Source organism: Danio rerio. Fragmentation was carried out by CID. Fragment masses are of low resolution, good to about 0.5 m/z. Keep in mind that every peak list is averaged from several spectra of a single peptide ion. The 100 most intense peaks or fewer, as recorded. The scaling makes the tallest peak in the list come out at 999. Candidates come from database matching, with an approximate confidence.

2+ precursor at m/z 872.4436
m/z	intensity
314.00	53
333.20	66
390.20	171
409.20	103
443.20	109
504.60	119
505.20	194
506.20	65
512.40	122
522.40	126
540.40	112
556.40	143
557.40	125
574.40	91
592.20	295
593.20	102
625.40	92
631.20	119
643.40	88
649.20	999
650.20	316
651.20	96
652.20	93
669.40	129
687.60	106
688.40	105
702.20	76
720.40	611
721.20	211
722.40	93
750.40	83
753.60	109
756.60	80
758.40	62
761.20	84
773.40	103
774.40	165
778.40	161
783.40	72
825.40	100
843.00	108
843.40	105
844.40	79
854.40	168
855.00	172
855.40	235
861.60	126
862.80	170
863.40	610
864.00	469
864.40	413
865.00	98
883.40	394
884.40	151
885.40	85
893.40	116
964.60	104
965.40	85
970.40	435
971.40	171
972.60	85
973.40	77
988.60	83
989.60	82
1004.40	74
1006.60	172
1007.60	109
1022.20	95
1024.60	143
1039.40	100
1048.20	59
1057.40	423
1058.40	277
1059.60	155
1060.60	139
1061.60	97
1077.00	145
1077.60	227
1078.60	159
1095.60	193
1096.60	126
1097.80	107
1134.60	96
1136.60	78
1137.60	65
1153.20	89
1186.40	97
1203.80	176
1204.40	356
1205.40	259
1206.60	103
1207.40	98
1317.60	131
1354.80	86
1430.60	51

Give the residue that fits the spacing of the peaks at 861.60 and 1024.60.
Gap: 163.00 | Match: tyrosine (Y) | Residue mass: 163.06

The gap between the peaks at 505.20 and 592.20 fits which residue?
The observed gap, 87.00, agrees with the residue mass of serine (S), 87.03.

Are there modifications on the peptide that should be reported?
Modifications to report: none.

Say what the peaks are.
y3 (333.20) | y4 (390.20) | y5 (505.20) | y6 (592.20) | y7 (649.20) | y8 (720.40) | y9 (883.40) | y10 (970.40) | y11 (1057.40) | y12 (1204.40) | y13 (1317.60) | y14 (1430.60) | b5 (540.40) | b7 (774.40) | b8 (861.60) | b9 (1024.60) | b10 (1095.60) | b13 (1354.80) | y8-H2O (702.20) | y11-H2O (1039.40) | b4-H2O (409.20) | b5-H2O (522.40) | b6-H2O (669.40) | b7-H2O (756.60) | b8-H2O (843.40) | b9-H2O (1006.60) | b10-H2O (1077.60) | b11-H2O (1134.60) | a5 (512.40) | p-H2O++ (863.40) | y5 M+1 (506.20) | y6 M+1 (593.20) | y7 M+1 (650.20) | y9 M+1 (884.40) | y10 M+1 (971.40) | b9-H2O M+1 (1007.60) | y11 M+1 (1058.40) | b10-H2O M+1 (1078.60) | b10 M+1 (1096.60) | y12 M+1 (1205.40)

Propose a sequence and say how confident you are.
LLSLLFSSYAGSDGGEK
Confidence: 99%

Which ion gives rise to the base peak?
The peak at m/z 649.20 belongs to y7, i.e. the last 7 residues (GSDGGEK), charge 1+.

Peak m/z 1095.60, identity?
m/z: 1095.60 | Ion: b10 | Description: the first 10 residues (LLSLLFSSYA), charge 1+